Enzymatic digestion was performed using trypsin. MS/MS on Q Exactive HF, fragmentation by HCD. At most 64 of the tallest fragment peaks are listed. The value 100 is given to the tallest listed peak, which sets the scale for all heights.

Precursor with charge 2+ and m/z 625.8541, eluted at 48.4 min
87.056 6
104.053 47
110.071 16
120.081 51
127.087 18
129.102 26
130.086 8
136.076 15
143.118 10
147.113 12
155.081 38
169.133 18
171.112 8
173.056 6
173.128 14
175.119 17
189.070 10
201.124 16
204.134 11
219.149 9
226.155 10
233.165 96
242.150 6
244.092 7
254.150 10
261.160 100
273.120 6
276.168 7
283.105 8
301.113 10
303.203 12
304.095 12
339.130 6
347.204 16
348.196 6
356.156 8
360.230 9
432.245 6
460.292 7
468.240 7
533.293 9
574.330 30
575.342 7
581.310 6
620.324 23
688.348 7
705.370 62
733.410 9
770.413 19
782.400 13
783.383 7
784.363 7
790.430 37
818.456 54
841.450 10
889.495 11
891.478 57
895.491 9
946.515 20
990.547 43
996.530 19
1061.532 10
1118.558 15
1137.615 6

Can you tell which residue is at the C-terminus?
Lysine, i.e. K.

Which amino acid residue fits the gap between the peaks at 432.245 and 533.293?
Between the peaks lies a gap of 101.048, matching threonine (T), for which the residue mass is 101.048.

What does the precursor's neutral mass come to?
It comes to 1249.694 Da, via (m/z − 1.00728) × 2.

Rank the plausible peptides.
IFVTGISTEVGK (99%)

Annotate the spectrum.
120.081 [imm F]; 129.102 [y1-H2O]; 130.086 [y1-NH3]; 143.118 [internal GI-CO]; 147.113 [y1]; 171.112 [internal GI]; 173.128 [internal VT-CO]; 201.124 [internal VT]; 204.134 [y2]; 233.165 [a2]; 261.160 [b2]; 303.203 [y3]; 360.230 [b3]; 432.245 [y4]; 533.293 [y5]; 620.324 [y6]; 733.410 [y7]; 790.430 [y8]; 891.478 [y9]; 990.547 [y10]; 1137.615 [y11]
Likely interfering peptide: MGDGALMNIATR (2+), giving 175.119 [y1]; 189.070 [b2]; 276.168 [y2]; 304.095 [b3]; 347.204 [y3]; 574.330 [y5]; 705.370 [y6]; 818.456 [y7]; 889.495 [y8]; 946.515 [y9]; 1118.558 [y11]